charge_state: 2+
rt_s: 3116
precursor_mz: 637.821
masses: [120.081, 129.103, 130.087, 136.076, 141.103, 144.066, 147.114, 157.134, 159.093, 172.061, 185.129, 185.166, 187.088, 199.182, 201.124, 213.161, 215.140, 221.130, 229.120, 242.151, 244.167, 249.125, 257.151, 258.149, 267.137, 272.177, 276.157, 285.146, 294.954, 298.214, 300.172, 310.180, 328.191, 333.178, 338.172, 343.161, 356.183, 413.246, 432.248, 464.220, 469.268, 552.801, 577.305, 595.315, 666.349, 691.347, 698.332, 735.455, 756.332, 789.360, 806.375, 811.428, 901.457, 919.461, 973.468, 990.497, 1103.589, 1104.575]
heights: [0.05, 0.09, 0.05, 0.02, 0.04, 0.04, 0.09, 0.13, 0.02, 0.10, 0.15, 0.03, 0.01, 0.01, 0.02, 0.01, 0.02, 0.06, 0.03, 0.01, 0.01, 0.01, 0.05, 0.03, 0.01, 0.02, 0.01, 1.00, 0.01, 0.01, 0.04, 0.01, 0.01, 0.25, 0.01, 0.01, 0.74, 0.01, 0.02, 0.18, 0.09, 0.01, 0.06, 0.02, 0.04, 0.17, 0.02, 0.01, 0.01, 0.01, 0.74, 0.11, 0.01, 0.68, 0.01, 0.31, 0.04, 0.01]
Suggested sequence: [+42.0106]-ELAIDNIMGEK - firm
Mods: acetylation on the N-terminus | Theoretical neutral mass: 1273.6224 Da | Intensity explained: 91% | Protein's organism: Homo sapiens | Residues whose order the peaks leave open: none
Assigned peaks: 129.103 [y1-H2O], 130.087 [y1-NH3], 144.066 [a1], 147.114 [y1], 157.134 [int(LA-CO)], 172.061 [b1], 185.129 [int(LA)], 201.124 [int(ID-CO)], 229.120 [int(ID)], 257.151 [a2], 258.149 [y2-H2O], 267.137 [b2-H2O], 276.157 [y2], 285.146 [b2], 298.214 [int(LAI)], 328.191 [a3], 333.178 [y3], 338.172 [b3-H2O], 343.161 [int(IDN)], 356.183 [b3], 464.220 [y4], 469.268 [b4], 577.305 [y5], 691.347 [y6], 698.332 [b6], 806.375 [y7], 811.428 [b7], 901.457 [y8-H2O], 919.461 [y8], 973.468 [y9-NH3], 990.497 [y9], 1103.589 [y10]

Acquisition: The specimen is from Homo sapiens. For digestion, trypsin was used. The experiment used HCD for fragmentation.